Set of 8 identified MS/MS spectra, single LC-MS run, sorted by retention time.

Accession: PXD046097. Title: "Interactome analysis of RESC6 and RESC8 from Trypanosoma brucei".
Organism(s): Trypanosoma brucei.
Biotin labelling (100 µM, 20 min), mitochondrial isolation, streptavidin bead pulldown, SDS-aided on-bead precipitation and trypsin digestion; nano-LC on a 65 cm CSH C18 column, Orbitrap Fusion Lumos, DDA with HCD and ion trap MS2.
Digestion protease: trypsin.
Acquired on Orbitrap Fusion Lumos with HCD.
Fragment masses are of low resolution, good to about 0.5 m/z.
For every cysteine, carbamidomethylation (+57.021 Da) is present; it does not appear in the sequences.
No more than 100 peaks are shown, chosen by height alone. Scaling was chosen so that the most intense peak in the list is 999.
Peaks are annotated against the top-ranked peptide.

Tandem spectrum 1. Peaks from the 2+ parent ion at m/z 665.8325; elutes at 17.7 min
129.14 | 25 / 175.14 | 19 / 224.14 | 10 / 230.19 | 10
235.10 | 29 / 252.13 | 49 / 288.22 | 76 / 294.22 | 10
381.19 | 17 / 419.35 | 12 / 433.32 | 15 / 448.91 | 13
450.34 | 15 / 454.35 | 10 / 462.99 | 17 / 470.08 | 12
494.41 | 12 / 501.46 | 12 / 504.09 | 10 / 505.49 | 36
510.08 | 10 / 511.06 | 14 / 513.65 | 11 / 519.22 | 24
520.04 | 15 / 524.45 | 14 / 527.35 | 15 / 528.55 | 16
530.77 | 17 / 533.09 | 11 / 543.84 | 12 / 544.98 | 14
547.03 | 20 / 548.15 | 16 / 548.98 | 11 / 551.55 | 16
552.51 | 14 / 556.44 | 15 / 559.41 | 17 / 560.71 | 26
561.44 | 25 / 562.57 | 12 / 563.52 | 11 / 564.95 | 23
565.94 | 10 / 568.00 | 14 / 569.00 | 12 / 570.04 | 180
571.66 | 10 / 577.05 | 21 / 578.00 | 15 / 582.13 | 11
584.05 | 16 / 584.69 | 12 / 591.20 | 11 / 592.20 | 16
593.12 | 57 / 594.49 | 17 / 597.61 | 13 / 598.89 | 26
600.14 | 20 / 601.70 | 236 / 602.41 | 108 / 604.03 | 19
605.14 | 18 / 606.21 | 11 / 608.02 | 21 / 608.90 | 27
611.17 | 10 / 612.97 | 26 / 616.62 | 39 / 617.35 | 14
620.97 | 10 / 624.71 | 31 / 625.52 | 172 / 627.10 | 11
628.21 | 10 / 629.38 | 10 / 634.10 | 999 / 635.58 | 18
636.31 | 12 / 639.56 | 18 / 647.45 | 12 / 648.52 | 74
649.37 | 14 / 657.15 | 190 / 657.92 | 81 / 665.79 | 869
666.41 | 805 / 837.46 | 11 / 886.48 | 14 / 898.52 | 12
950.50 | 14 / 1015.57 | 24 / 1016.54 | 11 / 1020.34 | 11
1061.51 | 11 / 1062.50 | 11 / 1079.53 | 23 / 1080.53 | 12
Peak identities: 129.14 is y1-H2O; 561.44 is b4-H2O; 657.15 is precursor-H2O^2; 562.57 is b4-H2O isotope
Candidates, best first:
1) HRREEESLM[Oxidation]K: fairly high, 90%
Monoisotopic mass: 1329.6459 Da; Mass error: +3.4 ppm; Bond coverage: 0 of 9; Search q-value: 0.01; Source protein: Uncharacterized protein (Tb10.26.0630, Q389K6); Position in protein: 808-817; Organism: Trypanosoma brucei

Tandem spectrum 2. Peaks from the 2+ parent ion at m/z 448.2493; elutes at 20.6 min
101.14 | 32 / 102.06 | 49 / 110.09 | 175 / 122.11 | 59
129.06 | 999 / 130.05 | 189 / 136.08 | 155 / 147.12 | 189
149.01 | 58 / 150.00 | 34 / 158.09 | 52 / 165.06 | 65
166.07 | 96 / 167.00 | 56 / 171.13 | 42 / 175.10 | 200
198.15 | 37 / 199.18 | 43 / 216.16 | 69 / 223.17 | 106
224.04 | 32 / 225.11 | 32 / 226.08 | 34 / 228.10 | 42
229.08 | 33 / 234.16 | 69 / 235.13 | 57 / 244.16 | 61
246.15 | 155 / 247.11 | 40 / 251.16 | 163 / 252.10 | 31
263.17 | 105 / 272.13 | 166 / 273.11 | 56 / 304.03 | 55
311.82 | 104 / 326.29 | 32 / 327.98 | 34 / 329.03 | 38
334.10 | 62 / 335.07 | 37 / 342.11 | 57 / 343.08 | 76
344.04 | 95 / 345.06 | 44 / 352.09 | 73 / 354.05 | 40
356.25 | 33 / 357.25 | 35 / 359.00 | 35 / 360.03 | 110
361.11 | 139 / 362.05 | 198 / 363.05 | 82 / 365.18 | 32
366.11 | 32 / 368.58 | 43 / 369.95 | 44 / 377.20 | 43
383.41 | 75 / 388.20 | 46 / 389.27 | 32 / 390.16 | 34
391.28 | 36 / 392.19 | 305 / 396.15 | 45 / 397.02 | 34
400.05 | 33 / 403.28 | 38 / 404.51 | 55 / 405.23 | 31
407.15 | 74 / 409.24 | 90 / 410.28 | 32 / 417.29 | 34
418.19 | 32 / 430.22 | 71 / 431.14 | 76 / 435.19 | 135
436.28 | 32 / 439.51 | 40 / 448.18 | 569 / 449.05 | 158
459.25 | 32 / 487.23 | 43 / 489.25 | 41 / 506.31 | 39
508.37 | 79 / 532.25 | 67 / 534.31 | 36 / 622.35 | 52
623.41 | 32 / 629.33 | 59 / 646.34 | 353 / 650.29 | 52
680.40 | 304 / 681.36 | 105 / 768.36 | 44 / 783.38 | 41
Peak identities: 147.12 is y1; 246.15 is y2; 409.24 is y3; 508.37 is y4; 680.40 is y6; 216.16 is b2; 388.20 is b4; 487.23 is b5; 650.29 is b6; 129.06 is y1-H2O; 392.19 is y3-NH3; 198.15 is b2-H2O; 199.18 is b2-NH3; 136.08 is immonium Y; 410.28 is y3 isotope; 681.36 is y6 isotope
Candidates, best first:
1) SKGDVYVK: high, 99%
Monoisotopic mass: 894.4811 Da; Mass error: +3.3 ppm; Bond coverage: 5 of 7; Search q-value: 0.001; Source protein: ATP-dependent DEAD/H RNA helicase, putative (Tb11.02.4920, Q384W4); Position in protein: 425-432; Organism: Trypanosoma brucei

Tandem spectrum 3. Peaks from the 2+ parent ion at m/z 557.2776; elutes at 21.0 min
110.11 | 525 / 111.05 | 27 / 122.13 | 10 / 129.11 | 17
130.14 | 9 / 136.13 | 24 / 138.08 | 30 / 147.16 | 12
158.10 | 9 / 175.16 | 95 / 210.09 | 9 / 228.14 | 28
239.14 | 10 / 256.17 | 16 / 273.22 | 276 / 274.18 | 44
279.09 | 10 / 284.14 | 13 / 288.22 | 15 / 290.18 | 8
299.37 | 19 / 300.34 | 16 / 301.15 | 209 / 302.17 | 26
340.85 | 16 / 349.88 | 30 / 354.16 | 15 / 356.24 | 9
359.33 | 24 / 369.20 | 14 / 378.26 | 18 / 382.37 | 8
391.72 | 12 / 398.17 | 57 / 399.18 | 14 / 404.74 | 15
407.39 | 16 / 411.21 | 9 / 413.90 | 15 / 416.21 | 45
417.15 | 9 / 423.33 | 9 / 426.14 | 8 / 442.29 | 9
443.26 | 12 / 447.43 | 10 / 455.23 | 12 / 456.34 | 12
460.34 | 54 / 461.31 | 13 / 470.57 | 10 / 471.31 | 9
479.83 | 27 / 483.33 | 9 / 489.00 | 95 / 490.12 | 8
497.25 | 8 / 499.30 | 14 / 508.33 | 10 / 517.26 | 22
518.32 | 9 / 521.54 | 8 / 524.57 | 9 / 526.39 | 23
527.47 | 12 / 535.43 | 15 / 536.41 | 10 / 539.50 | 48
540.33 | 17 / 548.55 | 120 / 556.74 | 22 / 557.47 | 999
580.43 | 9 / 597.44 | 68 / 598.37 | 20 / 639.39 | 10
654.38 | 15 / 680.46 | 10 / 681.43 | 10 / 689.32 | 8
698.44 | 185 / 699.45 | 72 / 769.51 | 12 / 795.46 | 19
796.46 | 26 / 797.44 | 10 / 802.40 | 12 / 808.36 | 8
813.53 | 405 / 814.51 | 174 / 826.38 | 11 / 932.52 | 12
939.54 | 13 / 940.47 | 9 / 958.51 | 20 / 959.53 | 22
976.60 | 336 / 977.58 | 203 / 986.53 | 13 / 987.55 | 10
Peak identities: 175.16 is y1; 288.22 is y2; 359.33 is y3; 460.34 is y4; 597.44 is y5; 698.44 is y6; 813.53 is y7; 976.60 is y8; 489.00 is y8^2; 301.15 is b2; 416.21 is b3; 517.26 is b4; 654.38 is b5; 826.38 is b7; 939.54 is b8; 443.26 is y4-NH3; 795.46 is y7-H2O; 796.46 is y7-NH3; 958.51 is y8-H2O; 959.53 is y8-NH3; 398.17 is b3-H2O; 499.30 is b4-H2O; 273.22 is a2; 548.55 is precursor-H2O^2; 136.13 is immonium Y; 399.18 is b3-H2O isotope; 417.15 is b3 isotope; 461.31 is y4 isotope; 518.32 is b4 isotope; 598.37 is y5 isotope; 699.45 is y6 isotope; 797.44 is y7-NH3 isotope; 814.51 is y7 isotope; 940.47 is b8 isotope; 977.58 is y8 isotope
Candidates, best first:
1) HYDTHTAIR: high, 99%
Monoisotopic mass: 1112.5363 Da; Mass error: +3.9 ppm; Bond coverage: 8 of 8; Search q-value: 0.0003; Source protein: Uncharacterized protein (Tb11.01.6320, Q381W5); Position in protein: 454-462; Organism: Trypanosoma brucei

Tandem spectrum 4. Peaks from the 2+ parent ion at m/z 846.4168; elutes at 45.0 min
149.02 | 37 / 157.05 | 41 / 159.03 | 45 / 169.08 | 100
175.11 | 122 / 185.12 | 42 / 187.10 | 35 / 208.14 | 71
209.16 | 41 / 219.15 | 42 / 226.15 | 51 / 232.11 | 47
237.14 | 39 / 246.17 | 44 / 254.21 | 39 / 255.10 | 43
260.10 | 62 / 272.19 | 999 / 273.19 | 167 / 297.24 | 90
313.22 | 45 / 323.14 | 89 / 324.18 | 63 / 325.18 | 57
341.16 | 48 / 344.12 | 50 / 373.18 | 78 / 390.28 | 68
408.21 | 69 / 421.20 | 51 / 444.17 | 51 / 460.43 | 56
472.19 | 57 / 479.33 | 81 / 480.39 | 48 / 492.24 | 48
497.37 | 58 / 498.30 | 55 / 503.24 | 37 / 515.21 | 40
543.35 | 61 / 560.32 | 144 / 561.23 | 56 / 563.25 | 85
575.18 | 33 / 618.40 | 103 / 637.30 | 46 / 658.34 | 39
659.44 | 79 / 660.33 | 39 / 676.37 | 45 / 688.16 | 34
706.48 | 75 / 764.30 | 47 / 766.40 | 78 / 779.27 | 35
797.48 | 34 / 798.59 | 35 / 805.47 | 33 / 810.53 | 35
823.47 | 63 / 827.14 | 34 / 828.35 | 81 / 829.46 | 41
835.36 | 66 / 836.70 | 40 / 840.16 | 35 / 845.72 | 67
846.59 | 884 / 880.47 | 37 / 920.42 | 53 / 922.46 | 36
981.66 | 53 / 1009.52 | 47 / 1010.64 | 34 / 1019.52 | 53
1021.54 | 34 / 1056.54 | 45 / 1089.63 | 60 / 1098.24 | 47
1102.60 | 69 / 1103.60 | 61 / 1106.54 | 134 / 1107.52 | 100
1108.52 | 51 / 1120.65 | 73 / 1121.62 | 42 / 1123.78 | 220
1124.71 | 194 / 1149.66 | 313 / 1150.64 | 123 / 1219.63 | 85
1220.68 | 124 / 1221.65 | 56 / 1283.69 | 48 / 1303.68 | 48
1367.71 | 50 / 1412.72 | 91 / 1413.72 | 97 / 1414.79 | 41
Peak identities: 421.20 is y3; 492.24 is y4; 563.25 is y5; 676.37 is y6; 823.47 is y7; 880.47 is y8; 981.66 is y9; 1149.66 is y11; 1220.68 is y12; 226.15 is b3; 472.19 is b5; 543.35 is b6; 658.34 is y6-H2O; 659.44 is y6-NH3; 805.47 is y7-H2O; 208.14 is b3-H2O; 297.24 is a4; 660.33 is y6-NH3 isotope; 1150.64 is y11 isotope; 1221.65 is y12 isotope
Candidates, best first:
1) AGPVM[Oxidation]APATGFIAANCK: fairly high, 90%
Monoisotopic mass: 1690.8171 Da; Mass error: +1.2 ppm; Bond coverage: 10 of 16; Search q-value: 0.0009; Source protein: Uncharacterized protein (Tb08.5H5.480, Q57UJ2); Position in protein: 1525-1541; Organism: Trypanosoma brucei

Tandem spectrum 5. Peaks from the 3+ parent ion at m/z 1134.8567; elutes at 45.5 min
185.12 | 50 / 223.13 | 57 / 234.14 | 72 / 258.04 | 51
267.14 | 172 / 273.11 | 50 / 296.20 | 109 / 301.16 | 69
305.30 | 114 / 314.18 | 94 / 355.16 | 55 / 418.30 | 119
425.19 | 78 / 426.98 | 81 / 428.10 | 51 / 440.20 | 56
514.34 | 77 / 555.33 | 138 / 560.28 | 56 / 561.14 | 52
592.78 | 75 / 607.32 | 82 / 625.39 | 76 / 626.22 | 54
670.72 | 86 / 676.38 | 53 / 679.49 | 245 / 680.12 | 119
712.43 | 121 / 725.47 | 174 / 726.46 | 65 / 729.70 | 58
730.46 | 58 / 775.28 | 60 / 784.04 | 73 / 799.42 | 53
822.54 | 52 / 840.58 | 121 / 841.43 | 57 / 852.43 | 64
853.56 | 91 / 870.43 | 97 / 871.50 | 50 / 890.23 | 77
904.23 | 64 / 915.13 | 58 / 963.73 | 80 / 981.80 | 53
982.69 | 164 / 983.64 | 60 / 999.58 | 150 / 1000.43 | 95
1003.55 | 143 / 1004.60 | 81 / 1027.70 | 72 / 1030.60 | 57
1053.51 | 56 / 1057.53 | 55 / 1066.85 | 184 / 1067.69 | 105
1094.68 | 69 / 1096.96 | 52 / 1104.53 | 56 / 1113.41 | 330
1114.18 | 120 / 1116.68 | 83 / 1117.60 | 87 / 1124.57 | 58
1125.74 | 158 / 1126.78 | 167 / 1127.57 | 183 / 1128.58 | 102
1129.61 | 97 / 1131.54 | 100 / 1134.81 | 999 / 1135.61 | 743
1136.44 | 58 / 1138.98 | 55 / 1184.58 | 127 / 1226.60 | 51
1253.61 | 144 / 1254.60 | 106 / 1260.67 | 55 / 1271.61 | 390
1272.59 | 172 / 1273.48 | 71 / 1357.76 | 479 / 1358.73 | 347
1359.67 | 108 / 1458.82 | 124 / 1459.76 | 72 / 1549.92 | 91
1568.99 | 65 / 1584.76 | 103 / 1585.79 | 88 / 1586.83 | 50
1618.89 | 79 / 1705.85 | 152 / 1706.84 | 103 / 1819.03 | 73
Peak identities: 234.14 is y2; 305.30 is y3; 418.30 is y4; 555.33 is y5; 725.47 is y7; 1003.55 is y9; 1131.54 is y10; 1260.67 is y11; 1357.76 is y12; 1458.82 is y13; 1618.89 is y14; 1705.85 is y15; 853.56 is y15^2; 1819.03 is y16; 1066.85 is y19^2; 1568.99 is y30^2; 267.14 is b2; 425.19 is b4; 625.39 is b6; 712.43 is b7; 799.42 is b8; 870.43 is b9; 999.58 is b10; 1127.57 is b11; 1184.58 is b12; 592.78 is b12^2; 1271.61 is b13; 1584.76 is b16; 1549.92 is b29^2; 822.54 is y8-H2O; 852.43 is b9-H2O; 1253.61 is b13-H2O; 784.04 is b16-H2O^2; 607.32 is b6-H2O or y16^3; 840.58 is y8 or b17-H2O^2; 726.46 is y7 isotope; 871.50 is b9 isotope; 1000.43 is b10 isotope; 1004.60 is y9 isotope; 1128.58 is b11 isotope; 1272.59 is b13 isotope; 1358.73 is y12 isotope; 1459.76 is y13 isotope; 1585.79 is b16 isotope; 1706.84 is y15 isotope
Candidates, best first:
1) HESASLSSAEQGSPSELSCTPEQYDGLHLASK: high, 99%
Monoisotopic mass: 3401.5318 Da; Mass error: +4.9 ppm; Bond coverage: 23 of 31; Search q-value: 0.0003; Source protein: Uncharacterized protein (Tb10.26.0630, Q389K6); Position in protein: 984-1015; Organism: Trypanosoma brucei

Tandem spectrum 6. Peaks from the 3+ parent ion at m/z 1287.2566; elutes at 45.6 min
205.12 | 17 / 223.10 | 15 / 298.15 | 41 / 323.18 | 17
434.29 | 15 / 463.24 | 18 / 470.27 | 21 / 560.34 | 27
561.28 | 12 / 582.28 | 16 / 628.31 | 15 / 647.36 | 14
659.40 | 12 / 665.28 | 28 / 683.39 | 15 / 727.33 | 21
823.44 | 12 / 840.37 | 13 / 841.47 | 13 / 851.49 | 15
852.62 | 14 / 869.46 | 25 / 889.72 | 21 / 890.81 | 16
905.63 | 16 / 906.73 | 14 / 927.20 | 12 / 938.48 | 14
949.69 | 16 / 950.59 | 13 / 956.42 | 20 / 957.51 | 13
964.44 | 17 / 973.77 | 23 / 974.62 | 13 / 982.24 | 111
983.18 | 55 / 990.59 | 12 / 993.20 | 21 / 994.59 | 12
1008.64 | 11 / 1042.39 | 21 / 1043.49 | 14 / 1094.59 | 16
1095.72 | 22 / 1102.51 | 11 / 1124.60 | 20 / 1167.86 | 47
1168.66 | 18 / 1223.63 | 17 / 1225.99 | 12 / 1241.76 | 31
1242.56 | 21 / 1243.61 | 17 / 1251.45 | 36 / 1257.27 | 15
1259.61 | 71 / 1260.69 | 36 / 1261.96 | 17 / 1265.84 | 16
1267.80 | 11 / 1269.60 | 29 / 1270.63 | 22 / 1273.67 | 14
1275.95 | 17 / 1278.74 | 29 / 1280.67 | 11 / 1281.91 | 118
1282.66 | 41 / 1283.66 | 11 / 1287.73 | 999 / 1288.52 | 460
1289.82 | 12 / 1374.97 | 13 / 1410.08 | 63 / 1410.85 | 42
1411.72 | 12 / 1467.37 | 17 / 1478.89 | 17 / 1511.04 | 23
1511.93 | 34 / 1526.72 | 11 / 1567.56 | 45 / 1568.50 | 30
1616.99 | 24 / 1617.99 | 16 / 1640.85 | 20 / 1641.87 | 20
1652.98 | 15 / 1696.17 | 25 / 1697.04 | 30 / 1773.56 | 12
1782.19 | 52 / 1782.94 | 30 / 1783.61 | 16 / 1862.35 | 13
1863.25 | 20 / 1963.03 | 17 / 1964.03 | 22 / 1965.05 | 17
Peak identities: 434.29 is y3; 905.63 is y7; 1167.86 is y21^2; 1410.08 is y27^2; 1467.37 is y28^2; 1511.04 is y29^2; 1567.56 is y30^2; 1616.99 is y31^2; 1696.17 is y33^2; 1782.19 is y35^2; 298.15 is b2; 470.27 is b4; 628.31 is b6; 727.33 is b7; 840.37 is b8; 1042.39 is b10; 1526.72 is b16; 647.36 is y5-NH3; 938.48 is b20-H2O^2; 1043.49 is b10 isotope
Candidates, best first:
1) HCGDSAVLSDAGAVADRGPGWGNATSSENDKITEMQR: fairly high, 90%
Monoisotopic mass: 3858.7286 Da; Mass error: +5.0 ppm; Bond coverage: 10 of 36; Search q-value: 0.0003; Source protein: Uncharacterized protein (Tb10.26.0630, Q389K6); Position in protein: 223-259; Organism: Trypanosoma brucei

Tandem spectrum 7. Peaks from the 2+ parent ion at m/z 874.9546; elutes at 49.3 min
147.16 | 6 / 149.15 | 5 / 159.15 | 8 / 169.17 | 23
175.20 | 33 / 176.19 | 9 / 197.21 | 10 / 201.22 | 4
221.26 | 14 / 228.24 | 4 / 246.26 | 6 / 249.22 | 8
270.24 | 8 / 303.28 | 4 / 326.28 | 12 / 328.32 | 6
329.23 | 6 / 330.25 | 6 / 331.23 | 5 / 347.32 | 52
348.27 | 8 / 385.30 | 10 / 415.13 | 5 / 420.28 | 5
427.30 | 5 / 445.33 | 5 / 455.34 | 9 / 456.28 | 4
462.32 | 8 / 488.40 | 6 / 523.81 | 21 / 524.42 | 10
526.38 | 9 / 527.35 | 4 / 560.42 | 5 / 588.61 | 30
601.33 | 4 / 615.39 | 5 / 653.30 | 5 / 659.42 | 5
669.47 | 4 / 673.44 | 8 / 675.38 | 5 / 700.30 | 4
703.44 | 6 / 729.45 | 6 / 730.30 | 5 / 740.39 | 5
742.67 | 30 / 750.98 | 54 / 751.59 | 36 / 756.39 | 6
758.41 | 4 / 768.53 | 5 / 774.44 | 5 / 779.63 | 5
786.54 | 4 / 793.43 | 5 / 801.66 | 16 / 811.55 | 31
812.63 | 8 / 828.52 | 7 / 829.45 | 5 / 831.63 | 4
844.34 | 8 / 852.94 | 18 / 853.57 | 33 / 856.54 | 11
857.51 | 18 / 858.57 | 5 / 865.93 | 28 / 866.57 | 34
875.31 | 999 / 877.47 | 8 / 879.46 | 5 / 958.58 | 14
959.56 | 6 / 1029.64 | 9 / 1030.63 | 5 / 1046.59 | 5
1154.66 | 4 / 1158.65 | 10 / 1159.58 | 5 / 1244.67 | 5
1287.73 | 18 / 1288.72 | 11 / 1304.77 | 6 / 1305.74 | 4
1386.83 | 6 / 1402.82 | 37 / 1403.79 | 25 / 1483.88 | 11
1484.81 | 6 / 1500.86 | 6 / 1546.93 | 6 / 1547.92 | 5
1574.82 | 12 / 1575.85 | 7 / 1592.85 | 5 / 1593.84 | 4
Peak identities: 175.20 is y1; 246.26 is y2; 347.32 is y3; 462.32 is y4; 828.52 is y7; 488.40 is y8^2; 1046.59 is y9; 523.81 is y9^2; 588.61 is y10^2; 1304.77 is y11; 1403.79 is y12; 1500.86 is y13; 750.98 is y13^2; 801.66 is y14^2; 249.22 is b2; 445.33 is b4; 703.44 is b6; 774.44 is b7; 1287.73 is b11; 1402.82 is b12; 1574.82 is b14; 228.24 is y2-H2O; 601.33 is y5-NH3; 811.55 is y7-NH3; 958.58 is y8-NH3; 1029.64 is y9-NH3; 1158.65 is y10-NH3; 328.32 is b3-H2O; 427.30 is b4-H2O; 756.39 is b7-H2O; 221.26 is a2; 675.38 is a6; 865.93 is precursor-H2O^2; 812.63 is y7-NH3 isotope; 959.56 is y8-NH3 isotope; 1030.63 is y9-NH3 isotope; 1159.58 is y10-NH3 isotope; 1288.72 is b11 isotope; 1305.74 is y11 isotope; 1575.85 is b14 isotope
Candidates, best first:
1) FTPVEEAFPLRDTAR: high, 99%
Monoisotopic mass: 1747.8893 Da; Mass error: +3.0 ppm; Bond coverage: 12 of 14; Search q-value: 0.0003; Source protein: G domain-containing protein (Tb11.03.0660, Q387K3); Position in protein: 50-64; Organism: Trypanosoma brucei

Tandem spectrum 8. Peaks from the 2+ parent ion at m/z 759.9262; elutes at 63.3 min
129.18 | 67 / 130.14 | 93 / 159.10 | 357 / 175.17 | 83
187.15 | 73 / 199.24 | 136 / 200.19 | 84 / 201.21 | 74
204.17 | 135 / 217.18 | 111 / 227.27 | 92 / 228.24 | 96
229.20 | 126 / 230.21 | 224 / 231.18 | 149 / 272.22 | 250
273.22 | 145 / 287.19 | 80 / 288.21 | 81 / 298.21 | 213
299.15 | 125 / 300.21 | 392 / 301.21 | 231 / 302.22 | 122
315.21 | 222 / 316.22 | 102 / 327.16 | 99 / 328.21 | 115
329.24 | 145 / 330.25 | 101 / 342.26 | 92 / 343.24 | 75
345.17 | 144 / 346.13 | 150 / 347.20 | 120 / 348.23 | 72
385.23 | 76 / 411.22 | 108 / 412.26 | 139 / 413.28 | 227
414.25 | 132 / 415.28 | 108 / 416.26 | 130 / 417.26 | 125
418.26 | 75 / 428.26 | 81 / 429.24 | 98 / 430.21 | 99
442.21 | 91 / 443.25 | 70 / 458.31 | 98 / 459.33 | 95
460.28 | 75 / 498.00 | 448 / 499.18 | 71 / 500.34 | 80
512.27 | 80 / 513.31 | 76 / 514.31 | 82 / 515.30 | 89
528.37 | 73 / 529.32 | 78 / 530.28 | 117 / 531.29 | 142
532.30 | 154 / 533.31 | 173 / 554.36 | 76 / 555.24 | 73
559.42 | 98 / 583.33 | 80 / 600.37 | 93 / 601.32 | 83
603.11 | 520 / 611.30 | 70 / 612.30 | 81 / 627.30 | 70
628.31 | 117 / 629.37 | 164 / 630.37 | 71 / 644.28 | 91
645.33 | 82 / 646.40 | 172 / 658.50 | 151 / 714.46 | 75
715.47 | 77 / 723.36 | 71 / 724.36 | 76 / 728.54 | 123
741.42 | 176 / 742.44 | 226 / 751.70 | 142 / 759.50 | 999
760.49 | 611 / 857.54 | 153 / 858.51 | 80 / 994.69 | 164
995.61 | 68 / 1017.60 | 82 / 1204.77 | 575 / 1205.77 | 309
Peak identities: 175.17 is y1; 288.21 is y2; 500.34 is y4; 629.37 is y5; 728.54 is y6; 857.54 is y7; 994.69 is y8; 498.00 is y8^2; 554.36 is y9^2; 1204.77 is y10; 603.11 is y10^2; 315.21 is b2; 412.26 is b3; 298.21 is b2-NH3; 287.19 is a2; 630.37 is y5 isotope; 858.51 is y7 isotope; 995.61 is y8 isotope; 1205.77 is y10 isotope
Candidates, best first:
1) WQPLHEVEVLLR: high, 99%
Monoisotopic mass: 1517.8354 Da; Mass error: +1.6 ppm; Bond coverage: 9 of 11; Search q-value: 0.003; Source protein: Uncharacterized protein (Tb10.70.3940, Q38BP8); Position in protein: 499-510; Organism: Trypanosoma brucei